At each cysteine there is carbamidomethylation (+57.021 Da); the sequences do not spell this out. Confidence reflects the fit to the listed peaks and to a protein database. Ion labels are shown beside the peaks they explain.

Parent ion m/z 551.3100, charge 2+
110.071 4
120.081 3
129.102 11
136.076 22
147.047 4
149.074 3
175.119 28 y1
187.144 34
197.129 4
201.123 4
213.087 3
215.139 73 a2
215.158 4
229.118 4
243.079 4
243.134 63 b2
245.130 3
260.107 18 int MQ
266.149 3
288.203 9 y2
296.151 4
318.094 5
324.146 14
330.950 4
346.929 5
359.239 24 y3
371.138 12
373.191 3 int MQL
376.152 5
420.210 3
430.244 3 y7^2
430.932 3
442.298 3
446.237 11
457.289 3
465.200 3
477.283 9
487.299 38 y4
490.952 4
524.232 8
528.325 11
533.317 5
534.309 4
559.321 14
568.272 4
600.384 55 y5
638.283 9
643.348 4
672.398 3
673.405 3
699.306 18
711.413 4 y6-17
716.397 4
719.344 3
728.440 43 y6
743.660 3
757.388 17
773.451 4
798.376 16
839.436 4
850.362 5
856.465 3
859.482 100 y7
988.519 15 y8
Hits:
1. IEMQLQAIR (confidence 0.99)
Modified residues: none; Chemical formula: C47H84N14O14S; Monoisotopic mass: 1100.6012 Da; Protein's organism: Homo sapiens; Observed mass: 1100.605 Da

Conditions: The analysed material came from Homo sapiens. Precursor fragmentation: HCD.